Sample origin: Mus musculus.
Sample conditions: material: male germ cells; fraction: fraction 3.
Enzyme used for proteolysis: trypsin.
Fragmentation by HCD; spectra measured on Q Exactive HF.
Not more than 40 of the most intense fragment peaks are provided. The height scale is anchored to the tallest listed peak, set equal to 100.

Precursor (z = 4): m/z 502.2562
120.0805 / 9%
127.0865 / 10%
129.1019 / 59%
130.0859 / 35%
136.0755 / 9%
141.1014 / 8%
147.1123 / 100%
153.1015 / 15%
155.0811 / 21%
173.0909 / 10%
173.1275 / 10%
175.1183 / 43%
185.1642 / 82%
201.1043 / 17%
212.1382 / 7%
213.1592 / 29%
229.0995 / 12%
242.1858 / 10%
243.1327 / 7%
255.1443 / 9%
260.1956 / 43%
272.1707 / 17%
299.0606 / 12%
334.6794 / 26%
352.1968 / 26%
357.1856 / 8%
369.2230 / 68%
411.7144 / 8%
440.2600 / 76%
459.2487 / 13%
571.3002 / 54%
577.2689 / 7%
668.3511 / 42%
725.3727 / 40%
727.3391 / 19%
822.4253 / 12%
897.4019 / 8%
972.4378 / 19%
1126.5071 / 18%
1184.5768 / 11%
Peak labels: 175.1183 -> y1 +R; 272.1707 -> y2 +P; 369.2230 -> y3 +P; 440.2600 -> y4 +A; 571.3002 -> y5 +M; 668.3511 -> y6 +P; 334.6794 -> y6++; 725.3727 -> y7 +G; 822.4253 -> y8 +P; 411.7144 -> y8++; 213.1592 -> b2 +IV; 1184.5768 -> b12; 255.1443 -> y2-NH3; 352.1968 -> y3-NH3; 185.1642 -> a2; 127.0865 -> int. PG-CO; 155.0811 -> int. PG; 201.1043 -> int. PM-CO; 229.0995 -> int. PM; 357.1856 -> int. AER
Plausible peptides:
* IVAERPGTN(deam)STGPGPMAPPR (0.75)